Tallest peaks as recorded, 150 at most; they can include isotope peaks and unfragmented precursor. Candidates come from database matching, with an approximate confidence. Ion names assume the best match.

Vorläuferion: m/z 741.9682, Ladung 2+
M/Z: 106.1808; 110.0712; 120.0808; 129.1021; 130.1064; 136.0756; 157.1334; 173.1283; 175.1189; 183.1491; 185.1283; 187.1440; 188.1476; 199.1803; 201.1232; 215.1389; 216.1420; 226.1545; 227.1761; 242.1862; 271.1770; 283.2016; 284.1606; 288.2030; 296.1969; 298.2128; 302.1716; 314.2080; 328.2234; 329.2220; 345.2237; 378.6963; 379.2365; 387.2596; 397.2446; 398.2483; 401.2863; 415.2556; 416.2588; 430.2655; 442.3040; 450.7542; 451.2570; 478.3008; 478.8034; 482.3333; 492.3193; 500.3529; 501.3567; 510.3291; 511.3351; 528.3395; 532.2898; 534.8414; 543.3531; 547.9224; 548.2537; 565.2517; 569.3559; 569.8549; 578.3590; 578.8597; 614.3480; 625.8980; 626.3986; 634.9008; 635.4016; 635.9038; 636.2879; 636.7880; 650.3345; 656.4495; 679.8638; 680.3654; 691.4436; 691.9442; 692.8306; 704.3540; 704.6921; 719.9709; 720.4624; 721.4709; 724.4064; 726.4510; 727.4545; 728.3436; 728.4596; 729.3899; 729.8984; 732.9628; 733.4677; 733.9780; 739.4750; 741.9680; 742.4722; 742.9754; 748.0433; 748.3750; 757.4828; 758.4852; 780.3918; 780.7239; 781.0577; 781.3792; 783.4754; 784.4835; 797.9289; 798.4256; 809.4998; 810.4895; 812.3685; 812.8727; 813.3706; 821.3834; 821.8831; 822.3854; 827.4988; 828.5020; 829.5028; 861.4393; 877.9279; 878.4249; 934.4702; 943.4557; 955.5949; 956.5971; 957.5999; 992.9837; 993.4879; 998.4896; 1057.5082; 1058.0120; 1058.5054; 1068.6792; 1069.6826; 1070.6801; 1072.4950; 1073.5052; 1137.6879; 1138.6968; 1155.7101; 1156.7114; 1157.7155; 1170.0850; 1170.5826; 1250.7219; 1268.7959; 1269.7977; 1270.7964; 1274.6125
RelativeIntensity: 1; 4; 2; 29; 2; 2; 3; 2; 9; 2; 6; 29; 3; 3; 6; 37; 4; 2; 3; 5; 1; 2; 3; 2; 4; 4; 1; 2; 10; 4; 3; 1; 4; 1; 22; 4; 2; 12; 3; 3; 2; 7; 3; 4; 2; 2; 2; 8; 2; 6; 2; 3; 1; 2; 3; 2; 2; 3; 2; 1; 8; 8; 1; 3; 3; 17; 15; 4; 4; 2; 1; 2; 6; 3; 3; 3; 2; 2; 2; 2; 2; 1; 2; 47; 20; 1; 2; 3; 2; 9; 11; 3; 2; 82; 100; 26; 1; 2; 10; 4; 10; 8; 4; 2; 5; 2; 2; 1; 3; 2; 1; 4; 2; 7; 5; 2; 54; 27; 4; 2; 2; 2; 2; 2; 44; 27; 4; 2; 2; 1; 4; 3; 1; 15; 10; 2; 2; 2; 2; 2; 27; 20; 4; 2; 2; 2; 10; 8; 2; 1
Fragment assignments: y(1) +R 175.1189; y(2) +I 288.2030; y(3) +I 401.2863; y(4) +V 500.3529; y(6) +PE 726.4510; y(7) +T 827.4988; y(8) +K 955.5949; y(8)++ 478.3008; y(9) +L 1068.6792; y(9)++ 534.8414; y(10) +S 1155.7101; y(10)++ 578.3590; y(11) +L 1268.7959; y(11)++ 634.9008; y(12)++ +L 691.4436; b(2) +TL 215.1389; b(3) +L 328.2234; b(4) +S 415.2556; b(5) +L 528.3395; b(7) +KT 757.4828; y(2)-NH3 271.1770; y(10)-H2O++ 569.3559; y(11)-H2O++ 625.8980; b(4)-H2O 397.2446; b(5)-H2O 510.3291; b(7)-H2O 739.4750; a(2) 187.1440; a(4) 387.2596; precursor-H2O++ 732.9628; precursor++ 741.9680; internal LS-CO 173.1283; internal LL-CO 199.1803; internal LS 201.1232; internal LL 227.1761; internal LK 242.1862; internal LLS-H2O 296.1969; internal LLS 314.2080; internal SLKT 430.2655; internal LSLK 442.3040; a(2) 13C 188.1476; b(2) 13C 216.1420; b(4)-H2O 13C 398.2483; b(4) 13C 416.2588; y(8)++ 13C 478.8034; y(4) 13C 501.3567; b(5)-H2O 13C 511.3351; y(10)-H2O++ 13C 569.8549; y(10)++ 13C 578.8597; y(11)-H2O++ 13C 626.3986; y(11)++ 13C 635.4016; y(11)++ 13C2 635.9038; y(12)++ 13C 691.9442; y(6) 13C 727.4545; y(6) 13C2 728.4596; precursor-H2O++ 13C 733.4677; precursor++ 13C 742.4722; precursor++ 13C2 742.9754; b(7) 13C 758.4852; y(7) 13C 828.5020; y(7) 13C2 829.5028; y(8) 13C 956.5971; y(8) 13C2 957.5999; y(9) 13C 1069.6826; y(9) 13C2 1070.6801; y(10) 13C 1156.7114; y(10) 13C2 1157.7155; y(11) 13C 1269.7977; y(11) 13C2 1270.7964
Assignment: TLLSLKTPEVIIR (almost certain)
Mods: none | Calculated monoisotopic mass: 1481.9181 Da | Mass error: +2.5 ppm | Intensity explained: 77% | Backbone bonds with an ion: 11 of 12 | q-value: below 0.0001 | Protein match: DNA-directed RNA polymerase subunit beta' (rpoC, B2UQY1) | Position in protein: 285-297

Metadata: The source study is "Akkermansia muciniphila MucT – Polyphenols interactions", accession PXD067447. The sample was obtained from Akkermansia muciniphila ATCC BAA-835. Conditions of this sample: strain: MucT (ATCC BAA-835); material: cells; medium: basal medium; treatment: vehicle control; time: 12 h. Protease for the digest: trypsin. Note that the data were acquired on Orbitrap Exploris 480 with HCD fragmentation.